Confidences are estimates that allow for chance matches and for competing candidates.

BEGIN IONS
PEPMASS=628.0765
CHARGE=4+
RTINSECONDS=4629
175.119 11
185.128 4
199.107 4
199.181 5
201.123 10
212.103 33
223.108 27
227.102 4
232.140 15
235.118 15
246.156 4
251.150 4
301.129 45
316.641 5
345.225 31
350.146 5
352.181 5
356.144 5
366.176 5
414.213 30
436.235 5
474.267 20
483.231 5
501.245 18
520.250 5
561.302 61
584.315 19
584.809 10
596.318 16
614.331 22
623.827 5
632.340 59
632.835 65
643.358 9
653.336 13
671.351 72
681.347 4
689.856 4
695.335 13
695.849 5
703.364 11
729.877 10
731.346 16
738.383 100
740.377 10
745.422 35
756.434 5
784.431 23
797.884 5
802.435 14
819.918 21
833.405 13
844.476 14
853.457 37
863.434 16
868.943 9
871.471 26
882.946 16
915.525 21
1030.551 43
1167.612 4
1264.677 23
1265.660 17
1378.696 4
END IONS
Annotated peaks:
- y1 +R, 175.119
- y2 +G, 232.140
- y3 +L, 345.225
- y4 +E, 474.267
- y5 +S, 561.302
- y6 +A, 632.340
- y7 +L, 745.422
- y8 +V, 844.476
- y9 +A, 915.525
- y10 +D, 1030.551
- y11 +H, 1167.612
- y11²⁺, 584.315
- y12 +P, 1264.677
- y12²⁺, 632.835
- y13 +N, 1378.696
- y13²⁺, 689.856
- y14²⁺ +P, 738.383
- y15²⁺ +Y, 819.918
- y16²⁺ +S, 863.434
- b2 +YH, 301.129
- b3 +L, 414.213
- b4 +S, 501.245
- b5 +I, 614.331
- b6 +G, 671.351
- b7 +I, 784.431
- b8 +S, 871.471
- b8²⁺, 436.235
- b13²⁺, 740.377
- b14²⁺ +D, 797.884
- b15²⁺ +A, 833.405
- b16²⁺ +V, 882.946
- y13-NH3²⁺, 681.347
- y14-NH3²⁺, 729.877
- b4-H2O, 483.231
- b5-H2O, 596.318
- b6-H2O, 653.336
- b8-H2O, 853.457
- a6, 643.358
- parent-NH3⁴⁺, 623.827
- LA internal, 185.128
- LS internal, 201.123
- PN internal, 212.103
- PH internal, 235.118
- HL internal, 251.150
- PHD internal, 350.146
- PHDAV internal, 520.250
Candidate sequences: {"YHLSIGISYPNPHDAVLASELGR": "very high, 98%"}
Modified residues: none
Formula: C113H173N31O34
Monoisotopic mass: 2508.2761 Da
Mass error: +0.3 ppm
Explained intensity: 86%
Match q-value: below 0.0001
Protein: ErfK/YbiS/YcfS/YnhG family protein (Pden_4043, A1B9B5)
Location: 93-115
Protein's organism: Paracoccus denitrificans
Measured neutral mass: 2508.277 Da
Residues the ladder does not order: Y1-H2

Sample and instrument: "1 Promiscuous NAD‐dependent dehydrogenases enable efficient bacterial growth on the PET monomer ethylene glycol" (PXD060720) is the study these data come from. Organism: Paracoccus denitrificans SD1. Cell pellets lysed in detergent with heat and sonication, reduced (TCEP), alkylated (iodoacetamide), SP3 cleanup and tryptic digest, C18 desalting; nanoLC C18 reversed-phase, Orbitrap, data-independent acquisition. Recorded for this sample: material: cells. Digested with trypsin. Note that the data were acquired on Orbitrap Exploris 480 with HCD fragmentation.